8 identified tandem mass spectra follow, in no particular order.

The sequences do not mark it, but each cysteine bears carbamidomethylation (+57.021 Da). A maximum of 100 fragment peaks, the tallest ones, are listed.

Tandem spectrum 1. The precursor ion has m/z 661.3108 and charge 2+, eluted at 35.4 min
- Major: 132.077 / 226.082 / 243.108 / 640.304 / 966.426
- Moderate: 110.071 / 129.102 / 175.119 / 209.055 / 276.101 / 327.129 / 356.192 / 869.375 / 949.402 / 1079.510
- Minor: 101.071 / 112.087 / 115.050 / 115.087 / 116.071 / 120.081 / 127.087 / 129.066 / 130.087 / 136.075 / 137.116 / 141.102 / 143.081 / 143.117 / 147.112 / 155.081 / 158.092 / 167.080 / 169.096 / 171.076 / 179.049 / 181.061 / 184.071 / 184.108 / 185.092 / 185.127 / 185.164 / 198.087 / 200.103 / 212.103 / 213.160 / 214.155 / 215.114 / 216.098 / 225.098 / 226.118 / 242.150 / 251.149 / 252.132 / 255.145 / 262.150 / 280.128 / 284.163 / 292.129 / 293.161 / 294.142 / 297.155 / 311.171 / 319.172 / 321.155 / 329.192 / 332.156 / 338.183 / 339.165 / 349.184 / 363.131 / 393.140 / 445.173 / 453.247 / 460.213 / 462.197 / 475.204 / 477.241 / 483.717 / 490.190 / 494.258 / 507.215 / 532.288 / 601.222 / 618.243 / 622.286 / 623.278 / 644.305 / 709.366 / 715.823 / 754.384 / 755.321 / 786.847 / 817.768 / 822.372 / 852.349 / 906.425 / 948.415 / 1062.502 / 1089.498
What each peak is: 175.119 -> y(1) +R, 262.150 -> y(2) +S, 349.184 -> y(3) +S, 477.241 -> y(4) +Q, 640.304 -> y(5) +Y, 869.375 -> y(7) +ND, 966.426 -> y(8) +P, 483.717 -> y(8)^2, 1079.510 -> y(9) +I, 243.108 -> b(2) +NQ, 356.192 -> b(3) +I, 453.247 -> b(4) +P, 158.092 -> y(1)-NH3, 332.156 -> y(3)-NH3, 460.213 -> y(4)-NH3, 623.278 -> y(5)-NH3, 852.349 -> y(7)-NH3, 948.415 -> y(8)-H2O, 949.402 -> y(8)-NH3, 475.204 -> y(8)-NH3^2, 225.098 -> b(2)-H2O, 226.082 -> b(2)-NH3, 338.183 -> b(3)-H2O, 339.165 -> b(3)-NH3, 215.114 -> a(2), 184.108 -> internal PN-CO, 198.087 -> internal QS-H2O, 212.103 -> internal PN, 214.155 -> internal QI-CO, 216.098 -> internal QS, 242.150 -> internal QI, 292.129 -> internal YQ, 327.129 -> internal PND, 393.140 -> internal NDY, 490.190 -> internal PNDY, 101.071 -> Imm-Q, 112.087 -> Imm-R-NH3, 136.075 -> Imm-Y
Shortlist: {"NQIPNDYQSSR": "99%"}
PTMs: none

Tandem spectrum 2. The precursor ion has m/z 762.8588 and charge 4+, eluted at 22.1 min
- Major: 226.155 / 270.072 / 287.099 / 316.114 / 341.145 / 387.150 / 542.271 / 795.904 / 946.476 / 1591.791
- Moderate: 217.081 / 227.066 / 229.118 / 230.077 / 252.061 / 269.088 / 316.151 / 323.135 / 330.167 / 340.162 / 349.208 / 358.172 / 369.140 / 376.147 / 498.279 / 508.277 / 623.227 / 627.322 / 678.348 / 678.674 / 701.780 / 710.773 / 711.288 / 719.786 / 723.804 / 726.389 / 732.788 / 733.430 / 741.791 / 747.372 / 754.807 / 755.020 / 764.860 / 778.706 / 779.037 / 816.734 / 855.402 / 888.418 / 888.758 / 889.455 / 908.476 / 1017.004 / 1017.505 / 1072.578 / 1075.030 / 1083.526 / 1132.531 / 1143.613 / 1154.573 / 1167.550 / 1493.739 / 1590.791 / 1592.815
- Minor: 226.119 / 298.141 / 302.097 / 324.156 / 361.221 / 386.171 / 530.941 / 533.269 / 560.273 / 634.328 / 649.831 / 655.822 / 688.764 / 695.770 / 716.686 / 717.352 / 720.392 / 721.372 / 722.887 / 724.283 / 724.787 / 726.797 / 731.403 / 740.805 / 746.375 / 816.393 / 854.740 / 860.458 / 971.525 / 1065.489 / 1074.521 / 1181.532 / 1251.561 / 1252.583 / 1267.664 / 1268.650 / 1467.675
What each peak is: 361.221 -> y(3) +SVR, 498.279 -> y(4) +H, 627.322 -> y(5) +E, 726.389 -> y(6) +V, 889.455 -> y(7) +Y, 946.476 -> y(8) +G, 1083.526 -> y(9) +H, 542.271 -> y(9)^2, 1154.573 -> y(10) +A, 1267.664 -> y(11) +I, 634.328 -> y(11)^2, 1493.739 -> y(13) +PE, 747.372 -> y(13)^2, 1590.791 -> y(14) +P, 795.904 -> y(14)^2, 530.941 -> y(14)^3, 908.476 -> y(16)^2 +PK, 1017.004 -> y(18)^2 +GC, 678.348 -> y(18)^3, 1074.521 -> y(19)^2 +D, 716.686 -> y(19)^3, 755.020 -> y(20)^3 +D, 1167.550 -> y(21)^2 +A, 778.706 -> y(21)^3, 816.393 -> y(22)^3 +I, 854.740 -> y(23)^3 +D, 888.418 -> y(24)^3 +T, 287.099 -> b(3) +GND, 386.171 -> b(4) +V, 533.269 -> y(9)-H2O^2, 269.088 -> b(3)-H2O, 270.072 -> b(3)-NH3, 369.140 -> b(4)-NH3, 358.172 -> a(4), 217.081 -> internal TD, 226.155 -> internal PK, 229.118 -> internal DI, 230.077 -> internal ND, 298.141 -> internal DVT-H2O, 302.097 -> internal ADD, 316.151 -> internal DVT, 324.156 -> internal PPE, 330.167 -> internal TDI, 508.277 -> internal PPEIA, 779.037 -> y(21)^3 13C, 816.734 -> y(22)^3 13C, 888.758 -> y(24)^3 13C, 1017.505 -> y(18)^2 13C, 1075.030 -> y(19)^2 13C, 1591.791 -> y(14) 13C
Shortlist: {"GNDVTDIADDGCPKPPEIAHGYVEHSVR": "99%"}
PTMs: only the fixed ones

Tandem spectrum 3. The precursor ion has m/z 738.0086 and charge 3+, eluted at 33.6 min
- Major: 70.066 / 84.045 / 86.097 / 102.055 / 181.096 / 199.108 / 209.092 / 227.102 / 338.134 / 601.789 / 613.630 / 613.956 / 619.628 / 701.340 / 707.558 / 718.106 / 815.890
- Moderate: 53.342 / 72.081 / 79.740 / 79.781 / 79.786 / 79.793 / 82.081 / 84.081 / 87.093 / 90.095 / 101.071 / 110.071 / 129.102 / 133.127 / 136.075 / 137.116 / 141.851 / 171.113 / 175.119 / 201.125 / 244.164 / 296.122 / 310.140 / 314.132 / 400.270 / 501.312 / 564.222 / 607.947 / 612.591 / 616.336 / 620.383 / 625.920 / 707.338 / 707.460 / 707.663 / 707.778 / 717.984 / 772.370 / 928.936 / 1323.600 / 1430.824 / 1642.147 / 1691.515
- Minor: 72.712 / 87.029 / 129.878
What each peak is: 244.164 -> y(2) +PK, 400.270 -> y(3) +R, 501.312 -> y(4) +T, 616.336 -> y(5) +D, 601.789 -> y(10)^2, 701.340 -> y(12)^2 +AQ, 772.370 -> y(14)^2 +AA, 815.890 -> y(15)^2 +S, 928.936 -> y(17)^2 +PE, 619.628 -> y(17)^3, 227.102 -> b(2) +EP, 129.102 -> y(1)-H2O, 209.092 -> b(2)-H2O, 338.134 -> b(3)-H2O, 564.222 -> b(5)-H2O, 102.055 -> a(1), 199.108 -> a(2), 296.122 -> internal PES-H2O, 314.132 -> internal PES, 70.066 -> Imm-P, 84.045 -> Imm-E-H2O, 84.081 -> Imm-K-NH3, 101.071 -> Imm-Q
Shortlist: {"EPEPESAAAQSQENQDTRPK": "99%"}
PTMs: none

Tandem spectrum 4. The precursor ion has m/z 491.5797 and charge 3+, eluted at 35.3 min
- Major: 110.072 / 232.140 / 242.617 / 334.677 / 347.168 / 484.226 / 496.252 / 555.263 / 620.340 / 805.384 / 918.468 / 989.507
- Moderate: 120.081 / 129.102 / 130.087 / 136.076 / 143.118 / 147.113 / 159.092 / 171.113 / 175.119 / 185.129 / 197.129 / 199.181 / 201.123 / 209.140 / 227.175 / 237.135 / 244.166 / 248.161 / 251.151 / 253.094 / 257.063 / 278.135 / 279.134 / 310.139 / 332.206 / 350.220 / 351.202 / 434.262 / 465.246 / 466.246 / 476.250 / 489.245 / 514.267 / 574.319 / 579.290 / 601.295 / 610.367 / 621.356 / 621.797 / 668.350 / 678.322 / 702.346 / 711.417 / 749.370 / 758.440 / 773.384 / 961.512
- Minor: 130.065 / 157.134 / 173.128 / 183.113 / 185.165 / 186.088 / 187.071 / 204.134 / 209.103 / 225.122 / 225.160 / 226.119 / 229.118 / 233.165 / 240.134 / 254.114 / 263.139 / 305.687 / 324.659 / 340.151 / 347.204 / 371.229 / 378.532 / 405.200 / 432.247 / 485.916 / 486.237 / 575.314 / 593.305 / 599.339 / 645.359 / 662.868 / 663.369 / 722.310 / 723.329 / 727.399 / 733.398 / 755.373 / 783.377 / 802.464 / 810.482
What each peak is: 175.119 -> y(1) +R, 232.140 -> y(2) +G, 347.168 -> y(3) +D, 484.226 -> y(4) +H, 242.617 -> y(4)^2, 555.263 -> y(5) +A, 278.135 -> y(5)^2, 668.350 -> y(6) +L, 334.677 -> y(6)^2, 783.377 -> y(7) +D, 489.245 -> y(9)^2 +PP, 378.532 -> y(10)^3 +R, 225.122 -> b(2) +(pyro)-QL, 340.151 -> b(3) +D, 496.252 -> b(4) +R, 593.305 -> b(5) +P, 805.384 -> b(7) +PD, 918.468 -> b(8) +L, 989.507 -> b(9) +A, 197.129 -> a(2), 961.512 -> a(9), 157.134 -> internal LA-CO, 185.129 -> internal LA, 201.123 -> internal LD-CO, 209.103 -> internal AH, 229.118 -> internal LD, 253.094 -> internal HD, 310.139 -> internal PPD, 110.072 -> Imm-H
Shortlist: {"(pyro)-QLDRPPDLAHDGR": "99%"}
PTMs: cyclisation to pyroglutamate on the N-terminus

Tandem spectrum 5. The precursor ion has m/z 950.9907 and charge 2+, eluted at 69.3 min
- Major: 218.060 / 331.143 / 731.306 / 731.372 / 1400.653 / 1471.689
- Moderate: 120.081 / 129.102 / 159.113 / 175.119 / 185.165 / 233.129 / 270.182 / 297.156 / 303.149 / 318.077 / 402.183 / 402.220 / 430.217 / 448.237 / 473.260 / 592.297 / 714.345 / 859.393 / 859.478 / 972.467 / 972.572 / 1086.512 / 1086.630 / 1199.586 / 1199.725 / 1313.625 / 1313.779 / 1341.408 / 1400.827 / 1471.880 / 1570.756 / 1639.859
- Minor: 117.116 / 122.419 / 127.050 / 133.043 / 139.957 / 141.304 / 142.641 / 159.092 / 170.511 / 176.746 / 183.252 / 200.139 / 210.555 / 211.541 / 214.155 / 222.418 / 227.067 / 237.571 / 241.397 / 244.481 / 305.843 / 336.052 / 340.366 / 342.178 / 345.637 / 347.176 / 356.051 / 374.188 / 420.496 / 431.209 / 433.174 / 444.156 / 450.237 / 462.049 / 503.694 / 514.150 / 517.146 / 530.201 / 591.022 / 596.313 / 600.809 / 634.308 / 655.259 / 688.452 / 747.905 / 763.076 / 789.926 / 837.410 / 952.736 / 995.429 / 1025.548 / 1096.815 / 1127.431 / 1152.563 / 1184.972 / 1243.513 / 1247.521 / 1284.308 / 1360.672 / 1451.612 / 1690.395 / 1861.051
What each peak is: 175.119 -> y(1) +R, 448.237 -> y(3) +CL, 634.308 -> y(5) +GE, 218.060 -> b(2) +CG, 331.143 -> b(3) +L, 430.217 -> b(4) +V, 431.209 -> y(3)-NH3, 133.043 -> a(1), 303.149 -> a(3), 402.220 -> a(4), 270.182 -> internal GLV, 342.178 -> internal NLN, 444.156 -> internal PGEC
Shortlist: {"CGLVASNLNLKPGECLR": "90%"}
PTMs: only the fixed ones

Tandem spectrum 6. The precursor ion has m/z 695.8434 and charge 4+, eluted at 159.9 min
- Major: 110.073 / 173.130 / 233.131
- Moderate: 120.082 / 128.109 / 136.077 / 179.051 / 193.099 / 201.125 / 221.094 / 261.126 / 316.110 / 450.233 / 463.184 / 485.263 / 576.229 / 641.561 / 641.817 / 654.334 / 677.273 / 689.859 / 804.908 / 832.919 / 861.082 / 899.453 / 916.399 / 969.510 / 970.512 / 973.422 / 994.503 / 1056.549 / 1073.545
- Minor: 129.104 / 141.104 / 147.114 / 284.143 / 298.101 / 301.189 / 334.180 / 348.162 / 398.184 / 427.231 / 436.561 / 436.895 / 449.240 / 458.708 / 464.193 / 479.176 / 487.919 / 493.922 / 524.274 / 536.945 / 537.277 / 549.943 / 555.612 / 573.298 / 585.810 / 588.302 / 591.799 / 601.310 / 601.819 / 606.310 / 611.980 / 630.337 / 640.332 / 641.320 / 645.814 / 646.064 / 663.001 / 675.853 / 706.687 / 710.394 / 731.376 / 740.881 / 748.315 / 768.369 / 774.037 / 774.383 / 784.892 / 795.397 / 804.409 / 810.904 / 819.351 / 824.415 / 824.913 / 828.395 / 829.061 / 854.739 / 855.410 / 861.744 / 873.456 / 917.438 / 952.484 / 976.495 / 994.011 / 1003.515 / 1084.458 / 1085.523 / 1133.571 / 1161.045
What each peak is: 179.051 -> y(1) +C, 316.110 -> y(2) +H, 479.176 -> y(3) +Y, 576.229 -> y(4) +P, 677.273 -> y(5) +T, 748.315 -> y(6) +A, 819.351 -> y(7) +A, 916.399 -> y(8) +P, 458.708 -> y(8)^2, 973.422 -> y(9) +G, 706.687 -> y(19)^3, 774.037 -> y(21)^3 +SD, 828.395 -> y(22)^3 +Y, 645.814 -> y(23)^4 +P, 201.125 -> b(2) +SL, 298.101 -> y(2)-H2O, 1084.458 -> y(10)-NH3, 173.130 -> a(2), 233.131 -> internal PY-CO, 261.126 -> internal PY, 398.184 -> internal PYH, 463.184 -> internal PYSD, 110.073 -> Imm-H, 120.082 -> Imm-F, 136.077 -> Imm-Y, 646.064 -> y(23)^4 13C
Shortlist: {"SLPYSDFPRPLPHATQGPAATPYHC": "99%"}
PTMs: only the fixed ones

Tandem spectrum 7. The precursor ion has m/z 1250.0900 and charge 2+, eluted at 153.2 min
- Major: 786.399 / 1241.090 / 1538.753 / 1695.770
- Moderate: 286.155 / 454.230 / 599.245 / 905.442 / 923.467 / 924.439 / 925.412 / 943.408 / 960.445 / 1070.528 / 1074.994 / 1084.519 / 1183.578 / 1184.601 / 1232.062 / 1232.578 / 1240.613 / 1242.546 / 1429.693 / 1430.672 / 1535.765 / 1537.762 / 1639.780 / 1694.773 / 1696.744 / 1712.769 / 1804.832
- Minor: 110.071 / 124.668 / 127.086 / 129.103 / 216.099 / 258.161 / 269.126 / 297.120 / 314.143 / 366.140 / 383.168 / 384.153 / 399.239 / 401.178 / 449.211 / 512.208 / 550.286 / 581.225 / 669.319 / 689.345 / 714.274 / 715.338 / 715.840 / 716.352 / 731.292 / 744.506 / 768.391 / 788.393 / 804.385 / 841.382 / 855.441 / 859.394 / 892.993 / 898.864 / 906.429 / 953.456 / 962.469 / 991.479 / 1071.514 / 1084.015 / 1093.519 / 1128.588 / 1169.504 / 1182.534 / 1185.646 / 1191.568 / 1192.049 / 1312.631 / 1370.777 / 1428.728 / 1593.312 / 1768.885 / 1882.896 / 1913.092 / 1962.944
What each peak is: 689.345 -> y(7), 786.399 -> y(8) +P, 923.467 -> y(9) +H, 1070.528 -> y(10) +F, 1312.631 -> y(12) +EL, 1538.753 -> y(14) +PE, 1639.780 -> y(15) +T, 1882.896 -> y(17) +DK, 314.143 -> b(4), 401.178 -> b(5) +S, 731.292 -> b(8) +QSD, 859.394 -> b(9) +K, 960.445 -> b(10) +T, 1712.769 -> b(16), 768.391 -> y(8)-H2O, 905.442 -> y(9)-H2O, 906.429 -> y(9)-NH3, 1084.015 -> y(20)-H2O^2, 1084.519 -> y(20)-NH3^2, 297.120 -> b(4)-NH3, 383.168 -> b(5)-H2O, 384.153 -> b(5)-NH3, 512.208 -> b(6)-NH3, 599.245 -> b(7)-NH3, 714.274 -> b(8)-NH3, 841.382 -> b(9)-H2O, 943.408 -> b(10)-NH3, 1169.504 -> b(12)-NH3, 1694.773 -> b(16)-H2O, 1695.770 -> b(16)-NH3, 953.456 -> b(18)-NH3^2, 1962.944 -> b(19)-NH3, 1074.994 -> b(21)-NH3^2, 1182.534 -> b(23)-NH3^2, 1241.090 -> precursor-NH3^2, 216.099 -> internal SQ, 454.230 -> internal PLGAD, 110.071 -> Imm-H
Shortlist: {"QGGASQSDKTPEELFHPLGADSQV via the M+1 peak": "90%"}
PTMs: none

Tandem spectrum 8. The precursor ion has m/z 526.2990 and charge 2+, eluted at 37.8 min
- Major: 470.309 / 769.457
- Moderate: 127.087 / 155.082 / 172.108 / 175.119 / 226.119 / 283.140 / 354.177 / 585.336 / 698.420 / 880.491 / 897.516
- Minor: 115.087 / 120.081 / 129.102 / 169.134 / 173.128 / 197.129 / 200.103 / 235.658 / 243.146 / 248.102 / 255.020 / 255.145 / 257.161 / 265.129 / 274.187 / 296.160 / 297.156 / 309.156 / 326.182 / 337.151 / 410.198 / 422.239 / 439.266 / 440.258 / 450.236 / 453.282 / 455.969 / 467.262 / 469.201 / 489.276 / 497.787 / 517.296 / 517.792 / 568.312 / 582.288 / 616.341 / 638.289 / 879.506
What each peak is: 175.119 -> y(1) +R, 274.187 -> y(2) +V, 470.309 -> y(4) +PV, 585.336 -> y(5) +D, 698.420 -> y(6) +L, 769.457 -> y(7) +A, 897.516 -> y(8) +Q, 497.787 -> y(9)^2 +P, 155.082 -> b(2) +GP, 283.140 -> b(3) +Q, 354.177 -> b(4) +A, 467.262 -> b(5) +L, 582.288 -> b(6) +D, 257.161 -> y(2)-NH3, 453.282 -> y(4)-NH3, 568.312 -> y(5)-NH3, 879.506 -> y(8)-H2O, 880.491 -> y(8)-NH3, 440.258 -> y(8)-H2O^2, 489.276 -> y(9)-NH3^2, 265.129 -> b(3)-H2O, 337.151 -> b(4)-NH3, 450.236 -> b(5)-NH3, 127.087 -> a(2), 255.145 -> a(3), 326.182 -> a(4), 439.266 -> a(5), 517.296 -> precursor-H2O^2, 169.134 -> internal PV-CO, 172.108 -> internal QA-CO, 197.129 -> internal PV, 200.103 -> internal QA, 226.119 -> internal PQ, 297.156 -> internal PQA
Shortlist: {"GPQALDPVVR": "99%"}
PTMs: none

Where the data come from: Sample origin: Homo sapiens. Fragmentation: HCD.